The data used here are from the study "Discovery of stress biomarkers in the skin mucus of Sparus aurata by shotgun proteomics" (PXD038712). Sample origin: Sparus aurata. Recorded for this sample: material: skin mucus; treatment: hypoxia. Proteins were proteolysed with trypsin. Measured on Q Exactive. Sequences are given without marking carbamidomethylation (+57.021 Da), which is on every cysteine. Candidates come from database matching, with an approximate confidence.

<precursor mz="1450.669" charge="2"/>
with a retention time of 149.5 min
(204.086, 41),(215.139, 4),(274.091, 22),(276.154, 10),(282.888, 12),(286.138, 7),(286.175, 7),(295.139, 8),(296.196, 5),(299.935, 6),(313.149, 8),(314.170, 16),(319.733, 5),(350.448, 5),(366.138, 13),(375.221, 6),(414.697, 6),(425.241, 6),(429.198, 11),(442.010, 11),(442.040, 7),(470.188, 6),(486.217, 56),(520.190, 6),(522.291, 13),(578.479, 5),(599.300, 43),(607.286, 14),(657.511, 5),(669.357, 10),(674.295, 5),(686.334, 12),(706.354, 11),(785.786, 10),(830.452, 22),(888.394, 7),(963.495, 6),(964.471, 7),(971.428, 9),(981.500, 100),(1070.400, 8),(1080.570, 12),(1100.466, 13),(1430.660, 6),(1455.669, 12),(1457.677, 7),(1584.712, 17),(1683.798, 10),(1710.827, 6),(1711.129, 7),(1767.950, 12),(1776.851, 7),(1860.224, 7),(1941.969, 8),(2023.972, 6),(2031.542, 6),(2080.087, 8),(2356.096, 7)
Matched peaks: y2 at 276.154 | internal-AVD at 286.138 | a3 at 286.175 | internal-PSQ-H2O at 295.139 | internal-PSQ at 313.149 | b3 at 314.170 | y3 at 375.221 | b4 at 429.198 | b5 at 486.217 | y4 at 522.291 | b6 at 599.300 | internal-PSQFF at 607.286 | y5 at 669.357 | b7 at 686.334 | internal-PSQFFV at 706.354 | b9 at 888.394 | y8-H2O at 963.495 | y8-NH3 at 964.471 | b10-H2O at 971.428 | y8 at 981.500 | y9 at 1080.570 | b11-H2O at 1100.466 | y12 at 1455.669 | y13 at 1584.712 | y14 at 1683.798
Best candidate: [+42.0106]-TAVDGLSDSTEVVEMEDVPSQFFVEK
ID confidence: confident, 99%
Modified residues: acetylation on the N-terminus
Chemical formula: C126H194N28O48S
Share of listed intensity explained: 59%
Bonds covered: 15 of 25
Protein: dipeptidyl-peptidase IV (DPP9, A0A671ULT1)
Protein positions: 26-51
Order not fixed by the main ion series: T1-V3, D8-S9, T10-V12, M15-D17, P19-Q21, E25-K26